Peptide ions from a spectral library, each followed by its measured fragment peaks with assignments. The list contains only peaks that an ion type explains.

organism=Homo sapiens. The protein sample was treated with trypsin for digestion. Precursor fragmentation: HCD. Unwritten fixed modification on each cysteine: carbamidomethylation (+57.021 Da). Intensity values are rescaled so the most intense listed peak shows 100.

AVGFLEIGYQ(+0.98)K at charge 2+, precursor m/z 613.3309
120.081; 42 <immonium F> | 129.103; 12 <y1-H2O> | 130.087; 7 <y1-NH3> | 136.076; 13 <immonium Y>
143.118; 100 <a2> | 147.113; 10 <y1> | 171.113; 40 <b2> | 177.103; 11 <int. GF-CO>
205.098; 8 <int. GF> | 215.140; 4 <int. LE-CO> | 228.135; 19 <b3> | 243.134; 8 <int. LE>
258.146; 7 <y2-H2O> | 276.156; 8 <y2> | 304.167; 4 <int. VGF> | 318.183; 9 <int. GFL>
347.209; 8 <a4> | 375.203; 6 <b4> | 390.203; 2 <int. FLE> | 439.220; 9 <y3>
447.225; 9 <int. GFLE> | 463.220; 5 <int. EIGY> | 496.241; 33 <y4> | 609.325; 31 <y5>
720.359; 9 <y6-H2O> | 738.369; 38 <y6> | 851.452; 47 <y7> | 998.523; 9 <y8>
1037.528; 3 <y9-H2O> | 1055.542; 83 <y9>
Assignment confidence: almost certain

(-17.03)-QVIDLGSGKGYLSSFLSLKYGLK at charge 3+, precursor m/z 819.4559
120.082; 51 <immonium F> | 129.103; 33 <y1-H2O> | 130.087; 11 <y1-NH3> | 136.077; 22 <immonium Y>
147.114; 19 <y1> | 183.114; 13 <a2> | 186.125; 8 <int. GK> | 201.125; 18 <int. LS>
229.120; 58 <int. ID> | 260.198; 5 <y2> | 296.199; 15 <a3> | 317.220; 16 <y3>
324.194; 33 <b3> | 330.180; 7 <int. GSGK> | 404.752; 12 <y7 2+> | 411.226; 8 <a4>
439.221; 100 <b4> | 461.295; 15 <y8 2+> | 462.273; 11 <y4-H2O> | 480.285; 35 <y4>
524.314; 7 <a5> | 534.830; 10 <y9 2+> | 552.306; 17 <b5> | 578.345; 10 <y10 2+>
607.829; 5 <b12 2+> | 608.385; 22 <y5> | 609.326; 7 <b6> | 621.862; 11 <y11 2+>
711.729; 7 <y20 3+> | 721.465; 19 <y6> | 749.424; 5 <y21 3+> | 788.448; 6 <y14 2+>
808.497; 70 <y7> | 881.005; 10 <y16 2+> | 921.584; 37 <y8> | 924.522; 9 <y17 2+>
938.500; 12 <b10> | 944.028; 6 <y18-H2O 2+> | 953.033; 47 <y18 2+> | 1009.578; 12 <y19 2+>
1067.092; 15 <y20 2+> | 1068.645; 16 <y9> | 1101.564; 21 <b11> | 1155.684; 13 <y10>
1242.718; 19 <y11> | 1355.803; 5 <y12> | 1370.705; 6 <b14-H2O> | 1575.890; 5 <y14>
Assignment confidence: almost certain

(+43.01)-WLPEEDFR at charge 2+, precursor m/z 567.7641
86.097; 13 <immonium L/I> | 120.081; 3 <immonium F> | 158.093; 2 <y1-NH3> | 159.092; 24 <immonium W>
175.119; 7 <y1> | 199.108; 5 <int. PE-CO> | 202.098; 16 <a1> | 227.103; 4 <int. PE>
230.092; 100 <b1> | 322.187; 57 <y2> | 343.175; 8 <b2> | 396.679; 48 <y6 2+>
437.211; 3 <y3> | 471.173; 9 <int. PEED> | 695.298; 13 <y5> | 792.351; 80 <y6>
905.432; 9 <y7>
Assignment confidence: almost certain